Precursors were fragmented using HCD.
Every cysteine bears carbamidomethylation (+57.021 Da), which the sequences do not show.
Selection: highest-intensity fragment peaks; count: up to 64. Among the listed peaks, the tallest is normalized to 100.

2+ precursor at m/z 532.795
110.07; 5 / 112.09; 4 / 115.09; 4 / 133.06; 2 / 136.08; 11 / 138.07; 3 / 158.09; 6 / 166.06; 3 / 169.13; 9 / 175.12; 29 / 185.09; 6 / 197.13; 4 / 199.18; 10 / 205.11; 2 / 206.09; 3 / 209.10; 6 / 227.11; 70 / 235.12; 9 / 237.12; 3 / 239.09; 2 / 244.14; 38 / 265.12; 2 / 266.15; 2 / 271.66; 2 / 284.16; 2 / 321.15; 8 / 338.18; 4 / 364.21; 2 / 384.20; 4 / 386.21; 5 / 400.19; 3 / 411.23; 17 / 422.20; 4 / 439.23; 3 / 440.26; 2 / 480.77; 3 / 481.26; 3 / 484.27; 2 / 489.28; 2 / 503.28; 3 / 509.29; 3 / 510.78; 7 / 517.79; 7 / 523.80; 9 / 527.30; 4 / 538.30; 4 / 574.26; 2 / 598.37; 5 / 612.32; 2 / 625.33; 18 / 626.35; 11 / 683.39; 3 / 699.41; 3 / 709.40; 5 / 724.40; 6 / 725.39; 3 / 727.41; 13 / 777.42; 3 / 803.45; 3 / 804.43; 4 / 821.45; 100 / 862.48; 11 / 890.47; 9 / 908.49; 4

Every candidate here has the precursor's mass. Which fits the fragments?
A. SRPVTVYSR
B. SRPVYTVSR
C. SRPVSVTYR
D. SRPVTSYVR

SRPVSVTYR, candidate C.

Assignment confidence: firm
Peak identities:
ion	m/z
immonium R-NH3	112.09
immonium Y	136.08
y1-NH3	158.09
internal PV-CO	169.13
y1	175.12
internal PV	197.13
b2-NH3	227.11
internal TY-CO	237.12
b2	244.14
internal TY	265.12
internal PVS-H2O	266.15
internal PVS	284.16
y2-NH3	321.15
y2	338.18
b7++	364.21
y7++	411.23
y3-NH3	422.20
y3	439.23
b4	440.26
y8-NH3++	480.77
y8++	489.28
b5-H2O	509.29
b5	527.30
y4	538.30
y5	625.33
a7	699.41
b7-H2O	709.40
y6	724.40
b7	727.41
y7-H2O	803.45
y7-NH3	804.43
y7	821.45
a8	862.48
b8	890.47